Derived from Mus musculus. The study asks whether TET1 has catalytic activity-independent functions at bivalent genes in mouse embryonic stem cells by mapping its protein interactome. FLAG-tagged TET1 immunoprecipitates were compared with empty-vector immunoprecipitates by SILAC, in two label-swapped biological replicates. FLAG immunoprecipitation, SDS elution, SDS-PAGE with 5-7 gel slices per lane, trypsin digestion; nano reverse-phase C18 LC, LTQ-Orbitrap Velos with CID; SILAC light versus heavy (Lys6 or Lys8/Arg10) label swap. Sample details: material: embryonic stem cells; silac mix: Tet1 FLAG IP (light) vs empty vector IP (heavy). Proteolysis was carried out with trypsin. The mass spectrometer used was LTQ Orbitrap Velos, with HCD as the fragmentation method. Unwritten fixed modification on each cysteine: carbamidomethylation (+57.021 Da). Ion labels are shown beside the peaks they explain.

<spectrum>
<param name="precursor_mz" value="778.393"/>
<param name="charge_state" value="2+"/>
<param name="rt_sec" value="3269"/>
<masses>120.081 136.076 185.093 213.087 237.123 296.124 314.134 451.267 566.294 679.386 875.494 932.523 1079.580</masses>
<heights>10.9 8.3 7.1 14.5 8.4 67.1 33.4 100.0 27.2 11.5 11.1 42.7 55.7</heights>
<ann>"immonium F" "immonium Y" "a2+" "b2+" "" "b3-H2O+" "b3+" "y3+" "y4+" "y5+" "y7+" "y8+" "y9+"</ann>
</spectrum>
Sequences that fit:
- DPTYFGPVLN[Deamidated]YLR - 0.99
Elemental formula: C74H106N16O21
Calculated mass: 1554.7718 Da
Protein: BTB/POZ domain-containing protein KCTD5 (Kctd5, Q8VC57)
Residues: 95-107
Protein's organism: Mus musculus